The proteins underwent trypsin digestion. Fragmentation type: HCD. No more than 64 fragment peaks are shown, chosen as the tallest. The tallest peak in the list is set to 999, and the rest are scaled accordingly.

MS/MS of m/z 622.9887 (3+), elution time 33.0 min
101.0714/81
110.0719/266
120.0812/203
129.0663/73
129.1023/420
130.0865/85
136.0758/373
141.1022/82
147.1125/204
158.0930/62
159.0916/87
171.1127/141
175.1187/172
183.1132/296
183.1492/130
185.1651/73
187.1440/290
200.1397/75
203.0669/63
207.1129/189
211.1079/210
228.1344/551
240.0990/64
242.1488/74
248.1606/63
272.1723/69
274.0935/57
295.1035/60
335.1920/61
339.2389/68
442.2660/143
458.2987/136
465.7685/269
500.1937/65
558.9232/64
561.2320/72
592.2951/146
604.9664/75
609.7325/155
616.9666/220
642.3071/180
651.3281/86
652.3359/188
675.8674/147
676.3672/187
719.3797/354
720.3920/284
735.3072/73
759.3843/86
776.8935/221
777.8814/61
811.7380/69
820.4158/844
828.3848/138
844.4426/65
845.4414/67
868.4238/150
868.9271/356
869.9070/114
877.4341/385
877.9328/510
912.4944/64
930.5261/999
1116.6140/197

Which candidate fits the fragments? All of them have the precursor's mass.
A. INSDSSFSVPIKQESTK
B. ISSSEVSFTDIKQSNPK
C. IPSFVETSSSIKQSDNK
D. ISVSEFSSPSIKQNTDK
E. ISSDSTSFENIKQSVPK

A

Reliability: almost certain, 99%
Fragment annotation: imm(Q) = 101.0714, imm(F) = 120.0812, y1-H2O = 129.1023, y1-NH3 = 130.0865, y1 = 147.1125, y3-H2O^2 = 159.0916, a2 = 200.1397, int SD = 203.0669, b2-NH3 = 211.1079, b2 = 228.1344, y2 = 248.1606, y3 = 335.1920, int PIK = 339.2389, y8^2 = 465.7685, b5-NH3 = 500.1937, y5 = 592.2951, y12^2 = 675.8674, y12^2 isotope = 676.3672, y13^2 = 719.3797, y6 = 720.3920, y14^2 = 776.8935, y15^2 = 820.4158, y16-H2O^2 = 868.4238, y16-NH3^2 = 868.9271, y16^2 = 877.4341, y16^2 isotope = 877.9328, y8 = 930.5261, y10 = 1116.6140